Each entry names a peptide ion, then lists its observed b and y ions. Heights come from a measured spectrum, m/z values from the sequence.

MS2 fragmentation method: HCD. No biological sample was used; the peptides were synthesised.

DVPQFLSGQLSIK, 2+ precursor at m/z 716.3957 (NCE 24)
215.103 0.010 [b2]
587.282 0.010 [b5]
609.348 1.000 [y11(2+)]
645.393 0.020 [y6]
732.425 0.050 [y7]
845.509 0.050 [y8]
992.578 0.070 [y9]
1120.636 0.010 [y10]
1217.689 0.040 [y11]

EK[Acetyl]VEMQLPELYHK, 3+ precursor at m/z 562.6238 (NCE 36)
147.113 0.160 [y1]
284.172 0.480 [y2]
300.155 0.340 [b2]
393.711 0.290 [y6(2+)]
399.224 0.170 [b3]
447.235 0.210 [y3]
528.266 0.460 [b4]
560.319 0.190 [y4]
659.307 0.200 [b5]
689.362 0.140 [y5]
786.414 1.000 [y6]
899.499 0.140 [y7]

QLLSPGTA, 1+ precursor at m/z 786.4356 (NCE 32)
191.103 0.110 [y2]
242.150 0.360 [b2]
248.124 0.070 [y3]
345.177 1.000 [y4]
355.234 0.370 [b3]
432.209 0.340 [y5]
442.266 0.160 [b4]

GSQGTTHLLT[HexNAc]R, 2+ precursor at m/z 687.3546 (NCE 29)
145.061 0.080 [b2]
175.119 0.360 [y1]
273.119 0.150 [b3]
330.141 0.250 [b4]
421.740 0.060 [y5(2+)]
431.188 0.120 [b5]
479.246 0.200 [y2]
551.299 0.180 [y8(2+)]
592.330 0.490 [y3]
615.328 0.200 [y9(2+)]
658.844 0.150 [y10(2+)]
669.295 0.360 [b7]
705.414 0.580 [y4]
782.379 0.430 [b8]
842.473 1.000 [y5]
895.463 0.200 [b9]
943.521 0.770 [y6]
1044.568 0.310 [y7]
1101.590 0.880 [y8]

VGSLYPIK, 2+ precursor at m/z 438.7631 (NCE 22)
147.113 0.090 [y1]
157.097 0.270 [b2]
244.129 0.080 [b3]
260.197 0.020 [y2]
357.213 0.010 [b4]
357.250 0.210 [y3]
360.718 0.050 [y6(2+)]
520.313 0.250 [y4]
617.329 0.030 [b6]
633.397 0.100 [y5]
720.429 0.500 [y6]
730.413 0.020 [b7]
777.451 1.000 [y7]

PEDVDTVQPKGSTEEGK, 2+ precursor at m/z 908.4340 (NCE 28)
147.113 0.020 [y1]
204.134 0.150 [y2]
333.177 0.150 [y3]
342.130 0.250 [b3]
441.198 0.230 [b4]
462.219 0.040 [y4]
556.225 0.390 [b5]
563.267 0.030 [y5]
630.825 0.020 [y12(2+)]
650.299 0.020 [y6]
657.273 0.120 [b6]
688.339 0.020 [y13(2+)]
707.321 0.200 [y7]
737.873 0.200 [y14(2+)]
756.341 0.160 [b7]
795.386 0.310 [y15(2+)]
806.870 0.080 [b15(2+)]
835.381 0.080 [b16(2+)]
859.908 0.090 [y16(2+)]
884.400 0.330 [b8]
932.468 1.000 [y9]
1060.527 0.280 [y10]
1109.547 0.020 [b10]
1159.595 0.140 [y11]
1260.643 0.240 [y12]
1375.670 0.160 [y13]
1474.738 0.050 [y14]
1483.691 0.040 [b14]
1589.765 0.020 [y15]
1612.734 0.060 [b15]

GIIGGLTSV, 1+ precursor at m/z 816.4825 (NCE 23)
171.113 0.010 [b2]
205.118 0.030 [y2]
284.197 0.040 [b3]
306.166 0.110 [y3]
341.218 0.090 [b4]
398.240 0.460 [b5]
419.250 0.090 [y4]
476.271 0.110 [y5]
511.324 1.000 [b6]
533.293 0.460 [y6]
612.372 0.980 [b7]
646.377 0.540 [y7]
699.404 0.450 [b8]

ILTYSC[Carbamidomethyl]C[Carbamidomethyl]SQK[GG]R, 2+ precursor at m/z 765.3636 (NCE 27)
175.119 0.190 [y1]
227.175 0.410 [b2]
328.223 0.200 [b3]
417.257 0.080 [y2]
520.224 0.200 [y7(2+)]
601.756 0.270 [y8(2+)]
632.347 0.190 [y4]
652.280 0.820 [y9(2+)]
708.822 0.270 [y10(2+)]
792.378 0.300 [y5]
952.409 0.430 [y6]
1039.441 1.000 [y7]
1202.504 0.530 [y8]
1303.552 0.620 [y9]

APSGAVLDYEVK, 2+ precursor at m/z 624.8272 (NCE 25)
147.113 0.078 [y1]
169.097 0.235 [b2]
246.181 0.157 [y2]
256.129 0.098 [b3]
313.151 0.098 [b4]
384.188 0.137 [b5]
483.256 0.137 [b6]
538.287 0.137 [y4]
540.782 0.020 [y10(2+)]
589.309 1.000 [y11(2+)]
596.340 0.039 [b7]
653.314 0.118 [y5]
711.367 0.078 [b8]
766.398 0.314 [y6]
865.467 0.255 [y7]
936.504 0.078 [y8]
993.525 0.196 [y9]
1003.473 0.078 [b10]
1080.557 0.451 [y10]
1102.542 0.039 [b11]